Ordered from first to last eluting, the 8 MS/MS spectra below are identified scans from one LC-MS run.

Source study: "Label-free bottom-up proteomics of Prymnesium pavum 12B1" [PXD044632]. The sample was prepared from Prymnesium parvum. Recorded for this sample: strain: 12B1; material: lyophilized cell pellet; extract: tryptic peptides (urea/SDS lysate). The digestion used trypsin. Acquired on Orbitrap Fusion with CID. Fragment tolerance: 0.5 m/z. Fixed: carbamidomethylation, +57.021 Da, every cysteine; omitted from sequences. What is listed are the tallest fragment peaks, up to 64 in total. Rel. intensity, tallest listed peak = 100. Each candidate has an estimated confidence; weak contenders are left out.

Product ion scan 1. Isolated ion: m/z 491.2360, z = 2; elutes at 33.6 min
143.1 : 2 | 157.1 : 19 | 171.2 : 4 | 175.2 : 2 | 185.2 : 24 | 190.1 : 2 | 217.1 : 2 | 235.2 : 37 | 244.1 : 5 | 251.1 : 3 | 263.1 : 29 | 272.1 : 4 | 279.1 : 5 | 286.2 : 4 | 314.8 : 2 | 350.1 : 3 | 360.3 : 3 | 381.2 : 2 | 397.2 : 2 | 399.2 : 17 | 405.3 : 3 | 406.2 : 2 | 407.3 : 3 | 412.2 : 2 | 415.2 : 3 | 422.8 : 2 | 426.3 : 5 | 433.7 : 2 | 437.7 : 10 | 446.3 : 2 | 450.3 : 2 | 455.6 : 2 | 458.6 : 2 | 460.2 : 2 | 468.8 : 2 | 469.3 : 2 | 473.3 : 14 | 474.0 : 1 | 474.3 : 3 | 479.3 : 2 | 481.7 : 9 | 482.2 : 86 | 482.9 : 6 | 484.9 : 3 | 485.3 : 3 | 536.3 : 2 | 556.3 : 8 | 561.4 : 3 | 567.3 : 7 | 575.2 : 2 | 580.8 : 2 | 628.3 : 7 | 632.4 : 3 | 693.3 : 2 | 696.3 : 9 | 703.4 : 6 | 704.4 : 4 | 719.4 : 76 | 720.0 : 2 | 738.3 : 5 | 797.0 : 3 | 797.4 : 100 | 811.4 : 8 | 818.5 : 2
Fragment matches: y2 +PK (244.1), y3 +Y (407.3), y4 +C (567.3), y5 +E (696.3), y6 +T (797.4), y6(2+) (399.2), b2 +AI (185.2), b3 +T (286.2), b4 +E (415.2), b5 +C (575.2), b6 +Y (738.3), b4-H2O (397.2), a2 (157.1), prec-H2O(2+) (482.2)
Ranked matches:
  AITECYPK | high, 99%

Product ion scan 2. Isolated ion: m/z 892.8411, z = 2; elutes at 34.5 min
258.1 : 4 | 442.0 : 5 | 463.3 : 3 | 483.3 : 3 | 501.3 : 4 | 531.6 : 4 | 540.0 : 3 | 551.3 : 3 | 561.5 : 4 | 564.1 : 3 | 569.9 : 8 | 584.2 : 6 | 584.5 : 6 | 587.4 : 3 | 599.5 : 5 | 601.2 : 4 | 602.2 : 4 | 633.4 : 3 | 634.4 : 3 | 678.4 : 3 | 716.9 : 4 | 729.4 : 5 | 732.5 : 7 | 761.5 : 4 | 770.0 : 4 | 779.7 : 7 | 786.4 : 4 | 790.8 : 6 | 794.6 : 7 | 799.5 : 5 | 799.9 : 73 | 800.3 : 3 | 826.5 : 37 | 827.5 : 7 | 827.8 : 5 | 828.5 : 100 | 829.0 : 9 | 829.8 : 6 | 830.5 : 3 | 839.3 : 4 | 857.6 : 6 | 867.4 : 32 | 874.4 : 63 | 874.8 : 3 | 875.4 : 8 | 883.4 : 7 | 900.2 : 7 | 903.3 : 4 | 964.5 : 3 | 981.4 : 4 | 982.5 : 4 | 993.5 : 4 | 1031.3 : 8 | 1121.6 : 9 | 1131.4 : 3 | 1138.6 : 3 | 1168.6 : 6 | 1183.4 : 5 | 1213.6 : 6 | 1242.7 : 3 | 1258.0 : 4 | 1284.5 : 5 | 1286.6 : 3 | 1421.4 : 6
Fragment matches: y8 (867.4), y9 +N (981.4), y12 +TDS (1284.5), y15(2+) +PCG (799.9), b5 (501.3), b14 (1421.4), b9-H2O (900.2)
Ranked matches:
  GEPCGTDSNPGEGYGCK | high, 99%

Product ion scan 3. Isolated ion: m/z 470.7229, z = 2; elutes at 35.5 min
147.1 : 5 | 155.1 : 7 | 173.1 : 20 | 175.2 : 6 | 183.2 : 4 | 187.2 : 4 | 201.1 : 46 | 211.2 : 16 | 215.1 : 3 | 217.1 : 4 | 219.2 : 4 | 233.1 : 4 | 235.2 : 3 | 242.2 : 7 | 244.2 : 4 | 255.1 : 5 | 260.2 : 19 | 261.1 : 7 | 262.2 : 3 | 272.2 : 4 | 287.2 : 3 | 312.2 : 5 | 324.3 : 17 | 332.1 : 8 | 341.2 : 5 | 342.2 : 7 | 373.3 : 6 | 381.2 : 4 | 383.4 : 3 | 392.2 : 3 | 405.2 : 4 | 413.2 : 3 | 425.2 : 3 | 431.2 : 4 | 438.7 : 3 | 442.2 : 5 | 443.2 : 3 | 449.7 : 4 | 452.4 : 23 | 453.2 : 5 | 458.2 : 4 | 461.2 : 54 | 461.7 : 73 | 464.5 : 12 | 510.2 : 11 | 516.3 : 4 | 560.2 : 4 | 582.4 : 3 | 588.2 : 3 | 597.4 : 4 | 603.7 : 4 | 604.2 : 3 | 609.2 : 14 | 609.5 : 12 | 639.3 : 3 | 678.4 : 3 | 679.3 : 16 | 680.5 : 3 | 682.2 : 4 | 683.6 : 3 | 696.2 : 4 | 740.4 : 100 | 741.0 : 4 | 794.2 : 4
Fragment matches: y1 +K (147.1), y3 +AY (381.2), y4 +E (510.2), y5 +V (609.2), y6 +M (740.4), b2 +AE (201.1), b3 +M (332.1), b4 +V (431.2), b5 +E (560.2), b2-H2O (183.2), b4-H2O (413.2), a2 (173.1), prec-H2O(2+) (461.7)
Ranked matches:
  AEMVEAYK | high, 99%

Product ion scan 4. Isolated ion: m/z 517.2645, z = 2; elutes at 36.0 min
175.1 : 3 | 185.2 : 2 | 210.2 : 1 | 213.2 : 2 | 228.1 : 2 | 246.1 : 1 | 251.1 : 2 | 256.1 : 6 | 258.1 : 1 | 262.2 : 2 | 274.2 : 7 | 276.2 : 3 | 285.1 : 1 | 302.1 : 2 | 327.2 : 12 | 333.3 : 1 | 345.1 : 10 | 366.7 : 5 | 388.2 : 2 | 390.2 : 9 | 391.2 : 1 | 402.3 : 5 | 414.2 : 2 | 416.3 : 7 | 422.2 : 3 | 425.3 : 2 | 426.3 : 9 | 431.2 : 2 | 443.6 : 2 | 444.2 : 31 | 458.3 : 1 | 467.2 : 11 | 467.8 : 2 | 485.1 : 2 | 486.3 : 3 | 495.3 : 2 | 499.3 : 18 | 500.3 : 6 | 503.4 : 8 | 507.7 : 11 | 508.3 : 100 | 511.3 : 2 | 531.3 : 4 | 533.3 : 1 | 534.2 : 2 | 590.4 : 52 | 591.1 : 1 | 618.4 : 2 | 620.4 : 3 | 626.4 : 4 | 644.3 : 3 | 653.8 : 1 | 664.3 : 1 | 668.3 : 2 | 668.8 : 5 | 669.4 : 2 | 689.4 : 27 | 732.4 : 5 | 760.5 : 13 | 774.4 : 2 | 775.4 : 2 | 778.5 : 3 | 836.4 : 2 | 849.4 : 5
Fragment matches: y1 +R (175.1), y2 +T (276.2), y3 +N (390.2), y4 +I (503.4), y5 +S (590.4), y6 +V (689.4), y7 +A (760.5), y8(2+) +T (431.2), b3 +DGT (274.2), b4 +A (345.1), b5 +V (444.2), b6 +S (531.3), b7 +I (644.3), y4-NH3 (486.3), b3-H2O (256.1), b4-H2O (327.2), b5-H2O (426.3), b7-H2O (626.4), a5 (416.3), prec-H2O(2+) (508.3), y3 M+1 (391.2)
Ranked matches:
  DGTAVSINTR | high, 99%

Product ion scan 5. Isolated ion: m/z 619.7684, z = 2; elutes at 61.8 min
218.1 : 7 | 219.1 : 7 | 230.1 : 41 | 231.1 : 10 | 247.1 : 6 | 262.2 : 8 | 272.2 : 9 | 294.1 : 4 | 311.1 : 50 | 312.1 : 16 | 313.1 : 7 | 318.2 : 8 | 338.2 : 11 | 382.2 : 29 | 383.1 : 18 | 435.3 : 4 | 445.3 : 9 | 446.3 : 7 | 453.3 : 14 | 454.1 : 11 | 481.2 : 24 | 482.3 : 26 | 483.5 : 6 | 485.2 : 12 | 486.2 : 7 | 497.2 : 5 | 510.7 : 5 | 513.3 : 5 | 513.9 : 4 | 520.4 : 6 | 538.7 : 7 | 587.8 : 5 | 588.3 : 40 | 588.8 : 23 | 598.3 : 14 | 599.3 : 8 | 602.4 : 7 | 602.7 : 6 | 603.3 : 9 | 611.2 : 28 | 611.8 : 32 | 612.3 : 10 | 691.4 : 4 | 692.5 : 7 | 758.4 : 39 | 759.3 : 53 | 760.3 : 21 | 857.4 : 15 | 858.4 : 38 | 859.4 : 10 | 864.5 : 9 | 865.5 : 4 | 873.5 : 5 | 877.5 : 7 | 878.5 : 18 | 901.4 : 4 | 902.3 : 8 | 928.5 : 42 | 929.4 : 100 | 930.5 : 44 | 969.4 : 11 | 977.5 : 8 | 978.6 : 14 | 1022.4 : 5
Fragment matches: y2 +YR (338.2), y3 +M(+15.99) (485.2), y4 +L (598.3), y5 +C (758.4), y6 +V (857.4), y7 +A (928.5), b2 +YM(+15.99) (311.1), b3 +A (382.2), b4 +V (481.2), b7 +CLM(+15.99) (901.4), b2-NH3 (294.1), a4 (453.3), a7 (873.5)
Ranked matches:
  YM(+15.99)AVCLM(+15.99)YR | high, 99%

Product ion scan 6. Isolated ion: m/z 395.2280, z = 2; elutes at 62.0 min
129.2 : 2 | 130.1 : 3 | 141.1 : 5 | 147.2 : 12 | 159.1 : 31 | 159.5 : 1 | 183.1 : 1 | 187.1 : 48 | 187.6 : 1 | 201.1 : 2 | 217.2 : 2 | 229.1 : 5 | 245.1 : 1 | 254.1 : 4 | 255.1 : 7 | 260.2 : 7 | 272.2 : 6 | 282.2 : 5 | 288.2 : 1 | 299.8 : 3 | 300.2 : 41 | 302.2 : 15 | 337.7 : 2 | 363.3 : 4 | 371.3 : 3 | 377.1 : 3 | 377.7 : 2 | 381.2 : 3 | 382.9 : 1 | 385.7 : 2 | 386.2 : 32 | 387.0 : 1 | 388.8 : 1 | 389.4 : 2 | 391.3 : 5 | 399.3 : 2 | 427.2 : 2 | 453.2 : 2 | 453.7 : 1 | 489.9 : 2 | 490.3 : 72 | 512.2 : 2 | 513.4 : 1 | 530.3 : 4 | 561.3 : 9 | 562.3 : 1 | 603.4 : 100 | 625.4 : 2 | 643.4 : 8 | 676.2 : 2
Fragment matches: y1 +K (147.2), y2 +I (260.2), y3 +M (391.3), y4 +V (490.3), y5 +L (603.4), y5(2+) (302.2), b2 +DA (187.1), b3 +L (300.2), b5 +VM (530.3), b6 +I (643.4), y1-NH3 (130.1), b3-H2O (282.2), b4-H2O (381.2), a2 (159.1), a3 (272.2), a4 (371.3), prec-H2O(2+) (386.2)
Ranked matches:
  DALVMIK | high, 99%

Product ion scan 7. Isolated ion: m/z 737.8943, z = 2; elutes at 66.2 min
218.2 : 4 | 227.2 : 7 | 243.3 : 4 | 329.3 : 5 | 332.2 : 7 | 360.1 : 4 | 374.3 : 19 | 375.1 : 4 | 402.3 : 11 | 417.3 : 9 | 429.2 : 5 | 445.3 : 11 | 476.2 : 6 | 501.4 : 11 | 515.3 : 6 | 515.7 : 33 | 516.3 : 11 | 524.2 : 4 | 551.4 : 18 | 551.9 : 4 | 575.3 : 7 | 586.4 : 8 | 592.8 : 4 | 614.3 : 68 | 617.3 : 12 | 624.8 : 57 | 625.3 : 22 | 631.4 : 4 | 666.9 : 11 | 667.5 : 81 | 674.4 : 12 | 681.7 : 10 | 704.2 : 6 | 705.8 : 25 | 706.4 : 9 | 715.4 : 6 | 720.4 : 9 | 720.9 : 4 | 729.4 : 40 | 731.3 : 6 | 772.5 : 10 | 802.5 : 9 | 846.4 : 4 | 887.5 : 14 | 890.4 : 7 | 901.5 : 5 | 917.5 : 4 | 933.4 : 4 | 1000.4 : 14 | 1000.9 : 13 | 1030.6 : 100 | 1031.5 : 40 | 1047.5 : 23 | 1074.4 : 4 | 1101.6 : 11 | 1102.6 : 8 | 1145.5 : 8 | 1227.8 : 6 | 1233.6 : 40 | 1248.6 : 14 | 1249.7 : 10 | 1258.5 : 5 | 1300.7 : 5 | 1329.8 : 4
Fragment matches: y4 (501.4), y6 +DD (731.3), y7 +D (846.4), y8 +S (933.4), y9 +P (1030.6), y9(2+) (515.7), y10 +A (1101.6), y10(2+) (551.4), y11 +F (1248.6), y11(2+) (624.8), y12(2+) +I (681.7), b2 +LI (227.2), b3 +F (374.3), b4 +A (445.3), b10 (1102.6), b12 +VV (1300.7), a4 (417.3), prec-H2O(2+) (729.4), b3 M+1 (375.1), y9 M+1 (1031.5), y11 M+1 (1249.7)
Ranked matches:
  LIFAPSDDDKVVR | high, 99%

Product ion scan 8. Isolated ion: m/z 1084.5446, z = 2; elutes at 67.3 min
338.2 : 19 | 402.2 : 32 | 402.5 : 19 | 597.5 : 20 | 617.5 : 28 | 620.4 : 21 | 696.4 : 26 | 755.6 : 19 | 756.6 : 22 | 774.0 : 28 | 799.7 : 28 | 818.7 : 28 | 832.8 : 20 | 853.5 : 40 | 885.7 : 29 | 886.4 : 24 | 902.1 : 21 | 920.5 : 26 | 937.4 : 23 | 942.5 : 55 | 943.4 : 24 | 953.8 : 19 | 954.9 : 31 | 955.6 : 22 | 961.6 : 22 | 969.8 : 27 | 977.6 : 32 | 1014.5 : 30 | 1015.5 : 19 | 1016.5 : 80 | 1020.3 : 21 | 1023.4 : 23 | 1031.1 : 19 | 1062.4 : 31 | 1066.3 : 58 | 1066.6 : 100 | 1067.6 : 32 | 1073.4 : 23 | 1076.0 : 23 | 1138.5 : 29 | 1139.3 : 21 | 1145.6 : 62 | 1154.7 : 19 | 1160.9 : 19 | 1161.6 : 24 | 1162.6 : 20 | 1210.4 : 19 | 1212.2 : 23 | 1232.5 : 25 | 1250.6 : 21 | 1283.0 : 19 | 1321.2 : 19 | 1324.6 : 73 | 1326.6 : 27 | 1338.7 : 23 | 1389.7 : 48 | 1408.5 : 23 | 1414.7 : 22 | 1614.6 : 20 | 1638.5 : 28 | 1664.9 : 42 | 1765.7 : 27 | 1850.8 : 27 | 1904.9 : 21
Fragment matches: y6 (617.5), y10 (1016.5), y11 +E (1145.6), y18(2+) (920.5), b10 (886.4), b14 (1324.6), b17 +QVL (1664.9), y14(2+) or b9-H2O (755.6)
Ranked matches:
  SGIAGTATNLHEGDQVLSVNGK | fairly high, 90%